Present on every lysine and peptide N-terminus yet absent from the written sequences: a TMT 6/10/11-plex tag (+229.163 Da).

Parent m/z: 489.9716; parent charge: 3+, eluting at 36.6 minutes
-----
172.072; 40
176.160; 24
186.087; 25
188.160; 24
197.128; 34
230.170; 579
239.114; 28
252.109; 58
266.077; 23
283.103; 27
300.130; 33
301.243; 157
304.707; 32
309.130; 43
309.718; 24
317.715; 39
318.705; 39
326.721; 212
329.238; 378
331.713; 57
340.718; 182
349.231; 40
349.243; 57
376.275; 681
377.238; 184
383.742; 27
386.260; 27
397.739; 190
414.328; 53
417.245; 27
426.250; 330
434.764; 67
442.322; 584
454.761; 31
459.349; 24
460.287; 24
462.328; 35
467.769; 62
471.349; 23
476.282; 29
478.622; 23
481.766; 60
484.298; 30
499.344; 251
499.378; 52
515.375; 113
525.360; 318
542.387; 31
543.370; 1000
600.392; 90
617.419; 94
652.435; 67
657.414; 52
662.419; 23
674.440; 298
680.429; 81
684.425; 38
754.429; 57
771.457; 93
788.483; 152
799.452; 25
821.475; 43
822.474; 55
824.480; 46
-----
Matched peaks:
y1 +K 376.275
y3 +QL 617.419
y4 +G 674.440
y5 +N 788.483
b1 +V 329.238
b2 +L 442.322
b3 +T 543.370
b4 +H 680.429
b4(2+) 340.718
b5(2+) +N 397.739
b6(2+) +G 426.250
y2-H2O 471.349
y3-NH3 600.392
y4-NH3 657.414
y5-NH3 771.457
y6-NH3(2+) 454.761
b3-H2O 525.360
b4-H2O 662.419
b4-H2O(2+) 331.713
b6-H2O(2+) 417.245
b7-NH3(2+) 481.766
a1 301.243
a2 414.328
a3 515.375
a4 652.435
parent-NH3(3+) 484.298
internal NG 172.072
internal GQ 186.087
internal TH 239.114
internal HN 252.109
internal NGQ 300.130
internal HNG 309.130
intact tag 230.170
Top hit: VLTHNGQLK, confident
Theoretical neutral mass: 1466.8975 Da
Bond coverage: 7 of 8
Source protein: GH09623p (Dmel\CG6330, Q9VBA0)
Residues: 334-342
Taxon: Drosophila melanogaster
Measured neutral mass: 1466.893 Da
Residues the ladder does not order: Q7-L8

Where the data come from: The sample analysed here came from Drosophila melanogaster. Protease for the digest: trypsin. The instrument in this experiment was Orbitrap Fusion; ions were fragmented by HCD.